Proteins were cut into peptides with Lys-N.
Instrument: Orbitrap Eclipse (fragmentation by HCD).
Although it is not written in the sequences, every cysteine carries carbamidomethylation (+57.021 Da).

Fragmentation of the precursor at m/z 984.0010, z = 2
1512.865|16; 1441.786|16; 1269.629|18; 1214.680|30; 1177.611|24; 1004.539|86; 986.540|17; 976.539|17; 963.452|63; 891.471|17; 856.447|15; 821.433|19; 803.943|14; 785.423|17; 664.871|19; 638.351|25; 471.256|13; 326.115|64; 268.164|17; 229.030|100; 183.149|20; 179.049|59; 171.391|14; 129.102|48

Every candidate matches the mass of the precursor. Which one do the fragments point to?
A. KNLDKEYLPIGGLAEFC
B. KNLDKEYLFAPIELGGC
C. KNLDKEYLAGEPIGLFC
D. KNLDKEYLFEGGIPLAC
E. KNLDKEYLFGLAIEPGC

KNLDKEYLPIGGLAEFC (A). Count the b and y ions that match: 11 for A, 5 for B, 7 for C, 5 for D and 5 for E.

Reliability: confident, 99%
What each peak is: y1 (179.049), y2 (326.115), y9 (963.452), b4 (471.256), b7 (891.471), b8 (1004.539), b10 (1214.680), b12^2+ (664.871), b13 (1441.786), b14 (1512.865), b15^2+ (821.433), b8-18 (986.540), internal PIG (268.164)